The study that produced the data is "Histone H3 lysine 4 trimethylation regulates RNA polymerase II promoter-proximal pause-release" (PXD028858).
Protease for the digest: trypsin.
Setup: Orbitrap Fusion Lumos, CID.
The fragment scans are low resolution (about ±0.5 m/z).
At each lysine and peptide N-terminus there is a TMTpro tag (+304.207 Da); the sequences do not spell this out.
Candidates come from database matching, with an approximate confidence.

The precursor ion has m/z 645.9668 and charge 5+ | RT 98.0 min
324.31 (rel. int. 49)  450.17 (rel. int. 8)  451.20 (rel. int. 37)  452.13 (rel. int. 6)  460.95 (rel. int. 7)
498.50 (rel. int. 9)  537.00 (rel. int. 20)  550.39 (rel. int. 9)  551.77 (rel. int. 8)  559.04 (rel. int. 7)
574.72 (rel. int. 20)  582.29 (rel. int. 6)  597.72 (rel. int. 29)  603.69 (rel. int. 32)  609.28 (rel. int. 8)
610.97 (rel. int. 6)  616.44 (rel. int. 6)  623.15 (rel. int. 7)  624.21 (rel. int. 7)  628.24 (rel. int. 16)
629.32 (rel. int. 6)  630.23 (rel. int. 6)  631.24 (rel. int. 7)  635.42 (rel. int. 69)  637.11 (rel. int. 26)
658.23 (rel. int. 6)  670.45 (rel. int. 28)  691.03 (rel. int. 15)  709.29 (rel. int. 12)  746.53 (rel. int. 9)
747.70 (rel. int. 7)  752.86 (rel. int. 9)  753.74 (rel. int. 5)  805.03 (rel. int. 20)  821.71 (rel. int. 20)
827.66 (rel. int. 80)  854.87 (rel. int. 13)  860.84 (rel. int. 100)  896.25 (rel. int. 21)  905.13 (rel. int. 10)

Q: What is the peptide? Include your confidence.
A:
  DKLDGNELDLSLSDLNEVPVK, probability 99%

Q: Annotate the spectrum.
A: 324.31 -> y3++, 451.20 -> y1+, 896.25 -> b11-H2O++, 805.03 -> b9++, 691.03 -> b7++, 709.29 -> y10++, 905.13 -> b11++, 746.53 -> y4+, 550.39 -> y2+, 752.86 -> y11++, 609.28 -> y8++, 551.77 -> y7++, 452.13 -> y1+ isotope

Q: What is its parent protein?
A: Leucine-rich repeat-containing protein 59 (Lrrc59, Q922Q8), residues 13 to 33.

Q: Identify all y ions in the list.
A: y1, y2, y3, y4, y7, y8, y10 and y11.

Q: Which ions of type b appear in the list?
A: b7, b9 and b11.

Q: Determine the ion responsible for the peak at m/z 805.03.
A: The ion b9++ accounts for m/z 805.03: the first 9 residues (DKLDGNELD), charge 2+.